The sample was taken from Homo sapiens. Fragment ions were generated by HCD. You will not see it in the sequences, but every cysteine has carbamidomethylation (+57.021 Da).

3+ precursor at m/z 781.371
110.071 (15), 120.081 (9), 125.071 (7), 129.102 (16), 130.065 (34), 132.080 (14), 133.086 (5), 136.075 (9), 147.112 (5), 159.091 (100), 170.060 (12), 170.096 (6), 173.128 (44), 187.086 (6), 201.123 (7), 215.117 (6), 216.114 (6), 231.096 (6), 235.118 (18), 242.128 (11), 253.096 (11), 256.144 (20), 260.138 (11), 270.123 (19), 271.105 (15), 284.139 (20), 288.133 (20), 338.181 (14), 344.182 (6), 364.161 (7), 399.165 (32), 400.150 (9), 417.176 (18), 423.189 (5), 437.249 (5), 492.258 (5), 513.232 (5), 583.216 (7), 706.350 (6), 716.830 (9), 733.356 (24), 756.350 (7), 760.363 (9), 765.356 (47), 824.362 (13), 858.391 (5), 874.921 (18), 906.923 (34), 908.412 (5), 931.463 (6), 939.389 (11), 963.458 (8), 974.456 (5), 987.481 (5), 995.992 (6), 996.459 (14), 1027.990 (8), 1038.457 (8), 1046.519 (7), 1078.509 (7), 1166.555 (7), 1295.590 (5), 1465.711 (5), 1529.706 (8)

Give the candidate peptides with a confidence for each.
WTELPWPHEKVDGALCM[+15.9949]EK, 0.99

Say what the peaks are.
m/z 147.11: y1
m/z 423.19: y3
m/z 583.22: y4
m/z 824.36: y7
m/z 939.39: y8
m/z 1038.46: y9
m/z 1166.56: y10
m/z 1295.59: y11
m/z 716.83: y12(2+)
m/z 1529.71: y13
m/z 765.36: y13(2+)
m/z 858.39: y14(2+)
m/z 906.92: y15(2+)
m/z 963.46: y16(2+)
m/z 1027.99: y17(2+)
m/z 1078.51: y18(2+)
m/z 288.13: b2
m/z 417.18: b3
m/z 129.10: y1-H2O
m/z 760.36: y7-CH4SO
m/z 974.46: y9-CH4SO
m/z 1465.71: y13-CH4SO
m/z 733.36: y13-CH4SO(2+)
m/z 756.35: y13-H2O(2+)
m/z 874.92: y15-CH4SO(2+)
m/z 931.46: y16-CH4SO(2+)
m/z 995.99: y17-CH4SO(2+)
m/z 270.12: b2-H2O
m/z 399.17: b3-H2O
m/z 260.14: a2
m/z 231.10: TE internal
m/z 235.12: PH internal
m/z 256.14: PW-CO internal
m/z 284.14: PW internal
m/z 344.18: TEL internal
m/z 364.16: PHE internal
m/z 492.26: PHEK internal
m/z 706.35: PHEKVD internal
m/z 110.07: H immonium
m/z 159.09: W immonium